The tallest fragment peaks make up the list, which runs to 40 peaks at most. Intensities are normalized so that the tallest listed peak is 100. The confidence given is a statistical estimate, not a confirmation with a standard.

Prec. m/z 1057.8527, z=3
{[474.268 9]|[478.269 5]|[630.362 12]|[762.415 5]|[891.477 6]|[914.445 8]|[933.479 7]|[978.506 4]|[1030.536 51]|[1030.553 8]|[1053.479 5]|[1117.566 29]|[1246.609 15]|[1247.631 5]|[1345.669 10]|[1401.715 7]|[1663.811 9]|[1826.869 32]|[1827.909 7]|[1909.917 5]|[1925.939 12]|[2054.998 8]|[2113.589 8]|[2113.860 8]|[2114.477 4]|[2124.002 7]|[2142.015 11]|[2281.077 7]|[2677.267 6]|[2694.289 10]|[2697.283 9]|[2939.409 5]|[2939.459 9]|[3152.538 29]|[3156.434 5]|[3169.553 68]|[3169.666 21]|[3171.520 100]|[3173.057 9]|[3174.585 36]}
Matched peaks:
b4	474.27
y4	478.27
b6	630.36
y7	762.42
b8	891.48
y9	933.48
b9	978.51
y10	1030.54
y11	1117.57
y12	1246.61
y13	1345.67
b15	1663.81
b16	1826.87
b17	1925.94
b18	2055.00
b19-H2O	2124.00
b19	2142.02
y21	2281.08
b25-NH3	2677.27
b25	2694.29
Leading candidate: FLNVGVNFSNQSIENYVESPGNGNIMISK
How sure: good
Monoisotopic mass: 3170.5343 Da | Error: +0.6 ppm | Explained intensity: 42% | Bond coverage: 12 of 28 | Residues the ladder does not order: F1-V4, G5-V6, N7-F8, N10-N15, G21-N22, G23-I25, M26-K29

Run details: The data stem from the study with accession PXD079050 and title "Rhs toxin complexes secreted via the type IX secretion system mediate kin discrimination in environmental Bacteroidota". This sample is of Chryseobacterium nematophagum origin. Experimental condition: material: culture supernatant (secreted proteins); time: overnight culture; extract: TCA precipitation. The protease used was trypsin. Instrument: timsTOF HT.